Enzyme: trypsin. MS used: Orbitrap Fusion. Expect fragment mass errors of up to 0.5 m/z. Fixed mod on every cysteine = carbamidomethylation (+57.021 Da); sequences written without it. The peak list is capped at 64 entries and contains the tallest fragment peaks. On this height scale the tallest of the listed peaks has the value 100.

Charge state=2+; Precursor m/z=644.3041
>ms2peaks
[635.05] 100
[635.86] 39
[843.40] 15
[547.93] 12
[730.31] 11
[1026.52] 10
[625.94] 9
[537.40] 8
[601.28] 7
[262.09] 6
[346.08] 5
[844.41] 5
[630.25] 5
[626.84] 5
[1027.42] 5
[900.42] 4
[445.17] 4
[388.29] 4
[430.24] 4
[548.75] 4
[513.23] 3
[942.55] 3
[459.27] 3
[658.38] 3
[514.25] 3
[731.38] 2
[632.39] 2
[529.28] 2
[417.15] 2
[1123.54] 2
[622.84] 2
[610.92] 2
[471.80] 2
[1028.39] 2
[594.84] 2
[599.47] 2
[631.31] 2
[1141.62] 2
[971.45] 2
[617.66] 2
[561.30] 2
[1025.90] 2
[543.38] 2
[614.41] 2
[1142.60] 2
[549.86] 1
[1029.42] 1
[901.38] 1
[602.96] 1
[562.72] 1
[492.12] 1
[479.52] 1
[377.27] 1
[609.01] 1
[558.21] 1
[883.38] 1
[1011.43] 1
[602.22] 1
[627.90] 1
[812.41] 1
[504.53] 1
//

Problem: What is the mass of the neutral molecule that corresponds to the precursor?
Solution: From (m/z − 1.00728) × 2 we get 1286.594 Da.

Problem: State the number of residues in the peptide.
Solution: Residues: 11.

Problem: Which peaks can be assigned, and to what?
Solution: {"y2": 262.09, "y4": 514.25, "y5": 601.28, "y6": 730.31, "y7": 843.40, "y8": 942.55, "y8^2": 471.80, "y9^2": 537.40, "b3": 346.08, "b4": 445.17, "b9": 1026.52, "a4": 417.15, "p-H2O^2": 635.05, "y5 M+1": 602.22, "y6 M+1": 731.38, "y7 M+1": 844.41, "b9 M+1": 1027.42}

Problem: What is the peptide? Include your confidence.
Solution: VDMVIESHDSR
Certainty: near certain, 99%